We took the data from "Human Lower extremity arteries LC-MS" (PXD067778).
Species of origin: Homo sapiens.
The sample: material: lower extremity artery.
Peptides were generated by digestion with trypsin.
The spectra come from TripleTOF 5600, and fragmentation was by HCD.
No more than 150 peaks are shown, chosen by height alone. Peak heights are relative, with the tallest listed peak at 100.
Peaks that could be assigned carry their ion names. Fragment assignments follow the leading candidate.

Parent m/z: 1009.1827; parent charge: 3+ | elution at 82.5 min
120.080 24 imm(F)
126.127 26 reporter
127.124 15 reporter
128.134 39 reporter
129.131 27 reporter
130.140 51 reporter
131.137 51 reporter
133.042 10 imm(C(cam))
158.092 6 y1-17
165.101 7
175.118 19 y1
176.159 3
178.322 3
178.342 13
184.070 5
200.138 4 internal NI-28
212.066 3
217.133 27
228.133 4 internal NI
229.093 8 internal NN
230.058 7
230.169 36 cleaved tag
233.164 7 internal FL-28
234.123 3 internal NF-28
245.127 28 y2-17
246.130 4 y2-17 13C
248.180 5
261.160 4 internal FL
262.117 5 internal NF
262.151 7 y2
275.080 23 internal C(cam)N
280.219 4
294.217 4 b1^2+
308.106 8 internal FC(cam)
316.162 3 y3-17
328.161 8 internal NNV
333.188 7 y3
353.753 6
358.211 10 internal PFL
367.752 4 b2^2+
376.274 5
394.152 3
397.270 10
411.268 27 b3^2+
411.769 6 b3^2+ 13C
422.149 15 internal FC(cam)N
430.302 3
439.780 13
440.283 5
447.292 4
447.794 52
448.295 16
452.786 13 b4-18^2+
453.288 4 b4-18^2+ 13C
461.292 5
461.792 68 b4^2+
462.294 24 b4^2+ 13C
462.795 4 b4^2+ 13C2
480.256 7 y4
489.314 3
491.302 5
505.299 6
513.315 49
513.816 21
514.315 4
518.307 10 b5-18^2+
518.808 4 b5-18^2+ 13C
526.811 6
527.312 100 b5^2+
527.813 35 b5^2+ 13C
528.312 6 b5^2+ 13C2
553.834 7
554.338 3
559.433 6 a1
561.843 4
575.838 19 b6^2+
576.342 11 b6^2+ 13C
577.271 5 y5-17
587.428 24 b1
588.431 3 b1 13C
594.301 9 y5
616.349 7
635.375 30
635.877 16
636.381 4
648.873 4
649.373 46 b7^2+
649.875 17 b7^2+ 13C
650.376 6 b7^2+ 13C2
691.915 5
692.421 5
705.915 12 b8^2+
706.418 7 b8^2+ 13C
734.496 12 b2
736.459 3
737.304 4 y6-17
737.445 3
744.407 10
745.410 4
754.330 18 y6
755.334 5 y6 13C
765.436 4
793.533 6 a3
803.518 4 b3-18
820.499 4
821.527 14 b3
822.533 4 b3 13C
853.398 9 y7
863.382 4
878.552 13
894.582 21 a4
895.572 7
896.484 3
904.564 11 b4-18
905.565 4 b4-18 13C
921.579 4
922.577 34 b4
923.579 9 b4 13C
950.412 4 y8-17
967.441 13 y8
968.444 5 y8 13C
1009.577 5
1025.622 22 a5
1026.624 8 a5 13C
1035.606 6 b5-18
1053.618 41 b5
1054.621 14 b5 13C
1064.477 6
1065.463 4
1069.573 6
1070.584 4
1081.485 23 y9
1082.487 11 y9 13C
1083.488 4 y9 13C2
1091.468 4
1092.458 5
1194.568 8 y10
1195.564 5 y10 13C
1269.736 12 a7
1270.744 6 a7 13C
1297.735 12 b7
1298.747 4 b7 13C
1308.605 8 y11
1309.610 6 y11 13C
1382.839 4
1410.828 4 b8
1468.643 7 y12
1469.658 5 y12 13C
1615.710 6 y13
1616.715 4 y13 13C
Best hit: (tmt)-K(tmt)FSTMPFLFC(cam)NINNVC(cam)NFASR (secure, 99%)
Mods: a TMT 6/10/11-plex tag on the N-terminus, a TMT 6/10/11-plex tag on K1, carbamidomethylation on C10 and carbamidomethylation on C16; Elemental formula: C130[13C]8H211N33[15N]2O35S3; Calculated mass: 3024.5178 Da; Precursor error: +2.8 ppm; Share of listed intensity explained: 74%; Cleavages seen: 20 of 20; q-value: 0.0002; Protein: Collagen alpha-1(IV) chain (COL4A1, P02462); Location: 1496-1516; Measured neutral mass: 3024.526 Da